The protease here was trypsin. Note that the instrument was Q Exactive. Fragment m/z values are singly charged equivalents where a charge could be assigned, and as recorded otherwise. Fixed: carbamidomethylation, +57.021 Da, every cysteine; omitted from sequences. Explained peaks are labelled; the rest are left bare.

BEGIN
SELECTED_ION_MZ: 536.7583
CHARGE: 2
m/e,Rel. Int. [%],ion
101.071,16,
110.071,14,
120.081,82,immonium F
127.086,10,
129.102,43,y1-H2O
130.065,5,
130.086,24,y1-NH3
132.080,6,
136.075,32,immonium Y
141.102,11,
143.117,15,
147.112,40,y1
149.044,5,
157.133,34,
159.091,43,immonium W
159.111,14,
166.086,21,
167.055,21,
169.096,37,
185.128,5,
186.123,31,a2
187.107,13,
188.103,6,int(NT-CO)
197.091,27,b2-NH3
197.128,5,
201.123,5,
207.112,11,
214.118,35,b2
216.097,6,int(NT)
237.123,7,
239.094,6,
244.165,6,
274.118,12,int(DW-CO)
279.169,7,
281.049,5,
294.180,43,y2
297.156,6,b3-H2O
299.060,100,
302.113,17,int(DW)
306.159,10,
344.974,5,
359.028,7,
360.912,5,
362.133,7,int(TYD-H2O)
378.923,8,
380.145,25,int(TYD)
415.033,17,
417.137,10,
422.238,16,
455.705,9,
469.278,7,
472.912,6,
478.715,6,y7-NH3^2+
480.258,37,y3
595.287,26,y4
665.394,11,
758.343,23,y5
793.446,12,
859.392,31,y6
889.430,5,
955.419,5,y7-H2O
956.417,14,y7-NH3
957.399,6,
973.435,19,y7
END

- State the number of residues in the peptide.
  Residues: 8.

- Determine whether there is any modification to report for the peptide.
  Negative.

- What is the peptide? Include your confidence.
  VNTYDWFK
How sure: secure